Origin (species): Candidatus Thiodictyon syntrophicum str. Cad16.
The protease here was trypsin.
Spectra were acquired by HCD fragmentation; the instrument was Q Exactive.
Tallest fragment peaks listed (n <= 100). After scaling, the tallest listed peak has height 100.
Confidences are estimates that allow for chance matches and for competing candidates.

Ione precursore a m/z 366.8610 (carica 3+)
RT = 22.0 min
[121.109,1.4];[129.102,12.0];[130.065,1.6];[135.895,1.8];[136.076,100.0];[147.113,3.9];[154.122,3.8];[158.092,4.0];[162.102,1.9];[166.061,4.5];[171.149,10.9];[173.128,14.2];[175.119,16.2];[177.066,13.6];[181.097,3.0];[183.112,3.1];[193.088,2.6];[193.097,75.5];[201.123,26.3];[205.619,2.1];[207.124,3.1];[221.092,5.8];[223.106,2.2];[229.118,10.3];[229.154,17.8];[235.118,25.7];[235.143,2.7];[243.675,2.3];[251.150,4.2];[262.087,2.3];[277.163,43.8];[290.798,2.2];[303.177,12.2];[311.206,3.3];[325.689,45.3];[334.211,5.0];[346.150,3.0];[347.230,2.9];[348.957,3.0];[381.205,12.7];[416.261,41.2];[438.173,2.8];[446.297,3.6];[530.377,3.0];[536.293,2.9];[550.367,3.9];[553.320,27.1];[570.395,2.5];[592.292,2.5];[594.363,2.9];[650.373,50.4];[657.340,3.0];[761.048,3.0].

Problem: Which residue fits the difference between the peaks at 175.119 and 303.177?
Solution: Observed 128.058, residue mass 128.059, matched to glutamine (Q).

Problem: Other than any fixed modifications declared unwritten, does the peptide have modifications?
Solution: The answer is no.

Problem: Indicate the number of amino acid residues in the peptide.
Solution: Residue count: 9.

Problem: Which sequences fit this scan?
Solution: GYVEPHLQR (confidence 99%)

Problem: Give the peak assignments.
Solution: 136.076 (immonium Y), 193.097 (a2), 650.373 (y5), 325.689 (y5++), 277.163 (y4++), 416.261 (y3), 553.320 (y4), 201.123 (int. VE-CO), 235.118 (int. PH), 175.119 (y1), 381.205 (y6-H2O++), 303.177 (y2), 229.118 (int. VE), 221.092 (b2), 251.150 (int. HL), 158.092 (y1-NH3), 207.124 (int. PH-CO), 536.293 (y4-NH3)